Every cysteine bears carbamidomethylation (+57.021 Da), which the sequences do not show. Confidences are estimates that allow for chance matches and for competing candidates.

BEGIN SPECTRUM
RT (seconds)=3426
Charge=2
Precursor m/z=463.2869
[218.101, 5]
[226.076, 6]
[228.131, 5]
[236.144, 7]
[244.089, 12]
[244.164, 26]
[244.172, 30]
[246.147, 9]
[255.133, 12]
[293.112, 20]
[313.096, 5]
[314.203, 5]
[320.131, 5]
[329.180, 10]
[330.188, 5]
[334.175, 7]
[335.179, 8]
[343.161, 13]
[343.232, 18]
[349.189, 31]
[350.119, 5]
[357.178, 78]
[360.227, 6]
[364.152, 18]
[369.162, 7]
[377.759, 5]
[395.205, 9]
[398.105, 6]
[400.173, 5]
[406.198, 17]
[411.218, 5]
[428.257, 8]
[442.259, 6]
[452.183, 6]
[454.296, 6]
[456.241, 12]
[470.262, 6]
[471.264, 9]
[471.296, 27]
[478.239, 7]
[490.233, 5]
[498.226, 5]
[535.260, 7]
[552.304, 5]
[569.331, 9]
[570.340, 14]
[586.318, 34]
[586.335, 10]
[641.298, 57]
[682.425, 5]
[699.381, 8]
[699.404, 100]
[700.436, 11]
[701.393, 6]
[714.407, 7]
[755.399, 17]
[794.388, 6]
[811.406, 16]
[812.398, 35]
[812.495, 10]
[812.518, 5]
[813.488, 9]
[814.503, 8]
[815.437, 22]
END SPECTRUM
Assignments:
  244.16 y2
  343.23 y3
  471.30 y4
  586.32 y5
  699.40 y6
  812.50 y7
  682.43 b6
  343.16 DQV internal
  357.18 IDQ internal
  470.26 IIDQ internal
ID: IIIDQVPK
Match confidence: 0.99
Also possible: nothing close
Modified residues: none | Formula: C43H76N10O12 | Calculated mass: 924.5644 Da | Protein's organism: Schizosaccharomyces pombe

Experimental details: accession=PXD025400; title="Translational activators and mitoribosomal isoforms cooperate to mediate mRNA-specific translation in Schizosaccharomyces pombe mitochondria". The sample comes from Schizosaccharomyces pombe 927. Experimental condition: material: mitochondria; extract: anti-cMyc immunoprecipitate. The enzyme used for digestion was trypsin. Which instrument? timsTOF Pro.